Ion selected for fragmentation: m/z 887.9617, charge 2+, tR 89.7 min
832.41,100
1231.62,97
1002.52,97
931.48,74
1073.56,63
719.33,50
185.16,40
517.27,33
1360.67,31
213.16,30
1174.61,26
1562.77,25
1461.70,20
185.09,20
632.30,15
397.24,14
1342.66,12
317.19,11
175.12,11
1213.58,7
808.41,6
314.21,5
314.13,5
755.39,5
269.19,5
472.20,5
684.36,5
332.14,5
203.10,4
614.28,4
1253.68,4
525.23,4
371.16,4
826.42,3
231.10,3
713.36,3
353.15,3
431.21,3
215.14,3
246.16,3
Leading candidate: VITTEGTAAVISDAEAAR
Est. probability: 99%
Not ruled out: nothing close
Modifications: none
Formula: C74H127N21O29
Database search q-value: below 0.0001
Protein match: Thioredoxin domain-containing protein (CHLRE_02g094100v5, A8I9L1)
Position in protein: 307-324
Protein's organism: Chlamydomonas reinhardtii
Observed mass: 1773.909 Da
Peaks accounted for:
832.41,100 "y8"
1231.62,97 "y13"
1002.52,97 "y10"
931.48,74 "y9"
1073.56,63 "y11"
719.33,50 "y7"
185.16,40 "a2"
517.27,33 "y5"
1360.67,31 "y14"
213.16,30 "b2"
1174.61,26 "y12"
1562.77,25 "y16"
1461.70,20 "y15"
185.09,20 "TT-H2O internal"
632.30,15 "y6"
397.24,14 "b4-H2O"
1342.66,12 "y14-H2O"
317.19,11 "y3"
175.12,11 "y1"
1213.58,7 "?"
808.41,6 "?"
314.21,5 "b3"
314.13,5 "TTE-H2O internal"
755.39,5 "b8-H2O"
269.19,5 "?"
472.20,5 "?"
684.36,5 "b7-H2O"
332.14,5 "TTE internal"
203.10,4 "TT internal"
614.28,4 "?"
1253.68,4 "?"
525.23,4 "?"
371.16,4 "?"
826.42,3 "b9-H2O"
231.10,3 "TE internal"
713.36,3 "?"
353.15,3 "?"
431.21,3 "?"
215.14,3 "IT internal"
246.16,3 "y2"

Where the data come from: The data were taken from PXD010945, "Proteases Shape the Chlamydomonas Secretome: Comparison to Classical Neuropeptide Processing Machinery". Sample from Chlamydomonas reinhardtii. Protein digestion was performed with trypsin. Instrument of acquisition: Orbitrap Fusion.